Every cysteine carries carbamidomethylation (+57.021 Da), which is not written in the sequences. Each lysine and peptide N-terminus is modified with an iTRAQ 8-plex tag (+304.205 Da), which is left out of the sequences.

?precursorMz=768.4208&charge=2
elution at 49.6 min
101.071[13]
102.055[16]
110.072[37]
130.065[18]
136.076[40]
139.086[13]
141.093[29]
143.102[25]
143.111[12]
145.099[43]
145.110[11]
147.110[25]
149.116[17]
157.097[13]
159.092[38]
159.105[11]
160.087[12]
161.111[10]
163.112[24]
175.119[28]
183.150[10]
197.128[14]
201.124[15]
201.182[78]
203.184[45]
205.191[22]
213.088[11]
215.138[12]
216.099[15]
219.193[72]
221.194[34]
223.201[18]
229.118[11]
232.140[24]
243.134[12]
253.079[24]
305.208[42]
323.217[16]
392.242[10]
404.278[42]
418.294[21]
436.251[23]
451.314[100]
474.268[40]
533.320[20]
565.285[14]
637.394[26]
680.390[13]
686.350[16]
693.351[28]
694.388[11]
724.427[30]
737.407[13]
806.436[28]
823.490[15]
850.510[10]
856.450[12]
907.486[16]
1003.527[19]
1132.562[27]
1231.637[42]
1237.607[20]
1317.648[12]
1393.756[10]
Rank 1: VEFGLPDLEGR
Estimated confidence: very strong
Modified residues: only the fixed ones
Molecular formula: C62[13C]7H110N17[15N]O21
Monoisotopic mass: 1534.8298 Da
Precursor mass error: -1.8 ppm
Matched intensity: 18%
Bonds covered: 8 of 10
Protein match: 26S proteasome regulatory subunit 7 (C7M84_002649, A0A3R7MC01)
Taxon: Penaeus vannamei
Order not shown by the fragments: P6-D7, L8-E9
Fragment assignments:
101.071[13] "none"
102.055[16] "immonium E"
110.072[37] "none"
130.065[18] "none"
136.076[40] "none"
139.086[13] "none"
141.093[29] "none"
143.102[25] "none"
143.111[12] "none"
145.099[43] "none"
145.110[11] "none"
147.110[25] "none"
149.116[17] "none"
157.097[13] "none"
159.092[38] "none"
159.105[11] "none"
160.087[12] "none"
161.111[10] "none"
163.112[24] "none"
175.119[28] "y1+"
183.150[10] "none"
197.128[14] "none"
201.124[15] "none"
201.182[78] "none"
203.184[45] "none"
205.191[22] "none"
213.088[11] "none"
215.138[12] "none"
216.099[15] "none"
219.193[72] "none"
221.194[34] "none"
223.201[18] "none"
229.118[11] "none"
232.140[24] "y2+"
243.134[12] "none"
253.079[24] "none"
305.208[42] "none"
323.217[16] "none"
392.242[10] "none"
404.278[42] "b1+"
418.294[21] "none"
436.251[23] "none"
451.314[100] "none"
474.268[40] "y4+"
533.320[20] "b2+"
565.285[14] "none"
637.394[26] "none"
680.390[13] "b3+"
686.350[16] "y6+"
693.351[28] "none"
694.388[11] "none"
724.427[30] "none"
737.407[13] "b4+"
806.436[28] "none"
823.490[15] "none"
850.510[10] "b5+"
856.450[12] "y8+"
907.486[16] "none"
1003.527[19] "y9+"
1132.562[27] "y10+"
1231.637[42] "none"
1237.607[20] "none"
1317.648[12] "none"
1393.756[10] "none"
Probable second peptide in the scan: MEQLTNTDLEVSWK (3+, m/z 768.08): 451.314 = y1+, 637.394 = y2+, 693.351 = b3+, 724.427 = y3+, 806.436 = b4+, 907.486 = b5+, 1237.607 = b8+

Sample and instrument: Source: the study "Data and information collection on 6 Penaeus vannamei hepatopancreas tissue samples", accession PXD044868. The sample under study is from Penaeus vannamei. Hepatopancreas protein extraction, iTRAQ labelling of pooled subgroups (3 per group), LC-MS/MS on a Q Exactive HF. The sample: material: hepatopancreas; treatment: white spot syndrome virus infection; time: 12 h post infection. Enzyme: trypsin. Spectra were acquired on Q Exactive HF.